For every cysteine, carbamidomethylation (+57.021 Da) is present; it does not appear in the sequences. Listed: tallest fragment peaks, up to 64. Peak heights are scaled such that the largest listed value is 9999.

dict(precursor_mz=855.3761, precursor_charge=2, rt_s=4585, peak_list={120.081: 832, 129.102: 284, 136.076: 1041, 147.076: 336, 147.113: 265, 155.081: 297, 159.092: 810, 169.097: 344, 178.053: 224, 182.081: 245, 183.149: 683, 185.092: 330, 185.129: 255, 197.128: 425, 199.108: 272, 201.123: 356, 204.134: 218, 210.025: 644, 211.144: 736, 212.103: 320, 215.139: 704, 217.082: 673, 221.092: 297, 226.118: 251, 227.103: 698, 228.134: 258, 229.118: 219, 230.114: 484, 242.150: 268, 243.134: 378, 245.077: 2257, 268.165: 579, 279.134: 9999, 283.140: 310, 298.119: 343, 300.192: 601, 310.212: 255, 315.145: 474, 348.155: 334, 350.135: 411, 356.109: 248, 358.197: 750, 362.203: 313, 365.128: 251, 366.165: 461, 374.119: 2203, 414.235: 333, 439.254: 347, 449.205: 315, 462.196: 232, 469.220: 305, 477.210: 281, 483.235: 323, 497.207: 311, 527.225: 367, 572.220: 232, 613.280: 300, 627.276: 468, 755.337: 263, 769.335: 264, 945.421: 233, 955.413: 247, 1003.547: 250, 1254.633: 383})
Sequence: DEEIGGPAWQFGGSPY (0.99)
Molecular formula: C78H104N18O26
Theoretical neutral mass: 1708.7369 Da
Precursor error: +0.4 ppm
Explained intensity: 64%
Protein match: Peptidase S9 prolyl oligopeptidase catalytic domain-containing protein (PLOB_00029391, A0ABN8NVU3)
Protein positions: 274-289
Taxon: Porites lobata
Neutral mass: 1708.738 Da
Residues the ladder does not order: D1-E2, I4-A8, F11-G13
Marked peaks: imm. F = 120.081 | imm. Y = 136.076 | internal GP = 155.081 | imm. W = 159.092 | internal PA = 169.097 | y1 = 182.081 | internal SP = 185.092 | internal GGP = 212.103 | internal EI-CO = 215.139 | a2 = 217.082 | internal GPA = 226.118 | internal IGG = 228.134 | internal EI = 243.134 | b2 = 245.077 | y2 = 279.134 | internal GGPA = 283.140 | internal WQ = 315.145 | y3-H2O = 348.155 | b3-H2O = 356.109 | y3 = 366.165 | b3 = 374.119 | y5-H2O = 462.196 | internal PAWQ = 483.235 | y6 = 627.276 | y7 = 755.337 | b8 = 769.335 | b9 = 955.413

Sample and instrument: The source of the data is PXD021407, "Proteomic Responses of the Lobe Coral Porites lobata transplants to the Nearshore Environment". Sample from Porites lobata. Experimental condition: material: coral fragment; extract: host S9 post-mitochondrial protein fraction, tryptic digest. Proteins were cut into peptides with trypsin. Instrument: Q Exactive (fragmentation by HCD).